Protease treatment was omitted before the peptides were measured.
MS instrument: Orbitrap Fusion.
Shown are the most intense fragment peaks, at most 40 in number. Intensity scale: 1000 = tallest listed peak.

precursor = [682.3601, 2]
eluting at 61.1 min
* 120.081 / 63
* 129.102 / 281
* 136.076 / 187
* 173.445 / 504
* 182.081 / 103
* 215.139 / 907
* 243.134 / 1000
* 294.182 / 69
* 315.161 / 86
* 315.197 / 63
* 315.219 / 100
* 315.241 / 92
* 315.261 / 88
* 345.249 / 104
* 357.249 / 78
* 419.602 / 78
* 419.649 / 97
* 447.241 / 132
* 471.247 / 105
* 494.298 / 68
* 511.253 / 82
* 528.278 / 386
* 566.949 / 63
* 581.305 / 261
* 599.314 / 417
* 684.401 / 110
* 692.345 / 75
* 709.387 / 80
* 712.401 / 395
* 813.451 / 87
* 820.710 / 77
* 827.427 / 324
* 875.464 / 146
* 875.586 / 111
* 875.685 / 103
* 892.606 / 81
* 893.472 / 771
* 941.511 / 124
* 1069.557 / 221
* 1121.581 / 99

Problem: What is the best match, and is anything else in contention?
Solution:
1. LELDPSNTKALY | confident, 99%

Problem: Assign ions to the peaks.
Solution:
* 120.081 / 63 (?)
* 129.102 / 281 (?)
* 136.076 / 187 (imm. Y)
* 173.445 / 504 (?)
* 182.081 / 103 (y(1))
* 215.139 / 907 (a(2))
* 243.134 / 1000 (b(2))
* 294.182 / 69 (?)
* 315.161 / 86 (?)
* 315.197 / 63 (?)
* 315.219 / 100 (?)
* 315.241 / 92 (?)
* 315.261 / 88 (?)
* 345.249 / 104 (?)
* 357.249 / 78 (?)
* 419.602 / 78 (?)
* 419.649 / 97 (?)
* 447.241 / 132 (y(8)²⁺)
* 471.247 / 105 (b(4))
* 494.298 / 68 (y(4))
* 511.253 / 82 (?)
* 528.278 / 386 (int PSNTK)
* 566.949 / 63 (?)
* 581.305 / 261 (?)
* 599.314 / 417 (int PSNTKA)
* 684.401 / 110 (?)
* 692.345 / 75 (?)
* 709.387 / 80 (y(6))
* 712.401 / 395 (?)
* 813.451 / 87 (?)
* 820.710 / 77 (?)
* 827.427 / 324 (?)
* 875.464 / 146 (y(8)-H2O)
* 875.586 / 111 (?)
* 875.685 / 103 (?)
* 892.606 / 81 (?)
* 893.472 / 771 (y(8))
* 941.511 / 124 (?)
* 1069.557 / 221 (b(10))
* 1121.581 / 99 (y(10))

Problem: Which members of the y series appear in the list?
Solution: y1, y4, y6, y8 and y10.

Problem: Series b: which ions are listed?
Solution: b2, b4 and b10.

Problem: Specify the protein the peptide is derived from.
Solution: Peptidyl-prolyl cis-trans isomerase D (PPID, Q08752), residues 300 to 311.